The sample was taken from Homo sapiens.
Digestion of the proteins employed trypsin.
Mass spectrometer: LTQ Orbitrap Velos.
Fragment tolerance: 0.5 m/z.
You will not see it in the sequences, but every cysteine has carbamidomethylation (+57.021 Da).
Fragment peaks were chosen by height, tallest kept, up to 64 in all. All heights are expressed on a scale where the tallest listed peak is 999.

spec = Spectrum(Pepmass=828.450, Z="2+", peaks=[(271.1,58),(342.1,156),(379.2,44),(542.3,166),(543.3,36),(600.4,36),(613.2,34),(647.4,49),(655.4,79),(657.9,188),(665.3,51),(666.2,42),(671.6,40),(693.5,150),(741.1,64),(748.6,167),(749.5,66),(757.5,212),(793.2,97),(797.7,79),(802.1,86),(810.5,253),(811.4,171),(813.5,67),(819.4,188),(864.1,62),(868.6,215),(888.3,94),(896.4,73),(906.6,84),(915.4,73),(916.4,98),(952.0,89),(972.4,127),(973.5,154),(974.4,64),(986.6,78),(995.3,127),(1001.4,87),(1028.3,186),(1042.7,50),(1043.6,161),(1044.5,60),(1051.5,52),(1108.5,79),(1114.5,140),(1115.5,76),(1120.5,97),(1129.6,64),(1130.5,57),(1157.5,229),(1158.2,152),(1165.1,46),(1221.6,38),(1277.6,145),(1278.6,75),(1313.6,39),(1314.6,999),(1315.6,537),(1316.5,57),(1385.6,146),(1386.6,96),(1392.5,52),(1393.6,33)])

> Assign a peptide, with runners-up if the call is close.
AAQAPSSFQLLYDLK(+4) (prob. 99%)

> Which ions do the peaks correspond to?
y3 379.2
y4 542.3
y5 655.4
y7 896.4
y8 1043.6
y11 1314.6
y11++ 657.9
y12 1385.6
y12++ 693.5
y13++ 757.5
b3 271.1
b4 342.1
b7 613.2
b9 888.3
b10 1001.4
b11 1114.5
b12 1277.6
b13 1392.5
a10 973.5
parent-H2O++ 819.4
y4 iso1 543.3
y8 iso1 1044.5
b11 iso1 1115.5
b12 iso1 1278.6
y11 iso1 1315.6
y12 iso1 1386.6
b13 iso1 1393.6

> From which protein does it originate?
C-1-tetrahydrofolate synthase, cytoplasmic (MTHFD1, P11586), residues 805 to 819.

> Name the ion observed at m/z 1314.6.
mz=1314.6; ion=y11; description=the last 11 residues (PSSFQLLYDLK), charge 1+